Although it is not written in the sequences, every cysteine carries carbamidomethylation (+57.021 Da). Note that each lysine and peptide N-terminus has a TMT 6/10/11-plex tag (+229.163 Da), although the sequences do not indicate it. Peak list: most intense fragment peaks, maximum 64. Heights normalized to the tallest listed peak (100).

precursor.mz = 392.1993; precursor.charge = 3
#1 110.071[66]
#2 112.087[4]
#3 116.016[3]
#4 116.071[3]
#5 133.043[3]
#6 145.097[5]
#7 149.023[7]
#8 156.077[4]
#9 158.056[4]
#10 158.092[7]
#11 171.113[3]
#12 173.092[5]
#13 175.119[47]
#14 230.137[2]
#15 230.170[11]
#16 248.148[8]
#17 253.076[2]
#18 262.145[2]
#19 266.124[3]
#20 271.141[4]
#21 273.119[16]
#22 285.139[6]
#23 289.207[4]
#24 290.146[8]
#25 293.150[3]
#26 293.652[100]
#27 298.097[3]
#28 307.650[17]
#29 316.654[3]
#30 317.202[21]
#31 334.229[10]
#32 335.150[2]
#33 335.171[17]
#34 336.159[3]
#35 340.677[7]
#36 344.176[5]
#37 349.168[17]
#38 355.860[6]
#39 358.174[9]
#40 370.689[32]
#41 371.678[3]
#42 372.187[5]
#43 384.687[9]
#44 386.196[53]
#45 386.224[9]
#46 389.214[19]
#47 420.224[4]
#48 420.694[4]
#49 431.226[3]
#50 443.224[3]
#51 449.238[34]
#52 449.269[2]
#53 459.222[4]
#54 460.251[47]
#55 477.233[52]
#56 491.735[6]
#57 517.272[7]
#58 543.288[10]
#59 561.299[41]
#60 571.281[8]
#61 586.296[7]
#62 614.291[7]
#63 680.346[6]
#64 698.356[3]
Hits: {"SCHTAVDR": "confident, 99%"}
PTMs: only the fixed ones
Chemical formula: C44[13C]4H80N15[15N]O16S
Calculated monoisotopic mass: 1173.5763 Da
Matched intensity: 68%
Bonds covered: 7 of 7
Measured neutral mass: 1173.576 Da
Residues the ladder does not order: none
Labelled peaks: y1 (175.119); y2 (290.146); y3 (389.214); y4 (460.251); y5 (561.299); y6 (698.356); b1 (317.202); b2 (477.233); b3 (614.291); b3^2+ (307.650); b4^2+ (358.174); b6^2+ (443.224); y1-17 (158.092); y2-17 (273.119); y3-17 (372.187); y5-18 (543.288); y6-18 (680.346); y6-18^2+ (340.677); y7-18^2+ (420.694); b2-18 (459.222); b4-18^2+ (349.168); b5-18^2+ (384.687); b7-18^2+ (491.735); a1 (289.207); a2 (449.238); a3 (586.296); precursor-18^3+ (386.196); TA-28 internal (145.097); AV internal (171.113); TA internal (173.092); CH internal (298.097); immonium H (110.071); immonium R-17 (112.087); immonium C(cam) (133.043); cleaved tag (230.170)

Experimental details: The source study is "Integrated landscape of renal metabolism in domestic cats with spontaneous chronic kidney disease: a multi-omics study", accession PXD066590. The material is from Felis catus. Experimental condition: material: kidney medulla. The digesting enzyme was trypsin. Spectrometer: Orbitrap Fusion Lumos.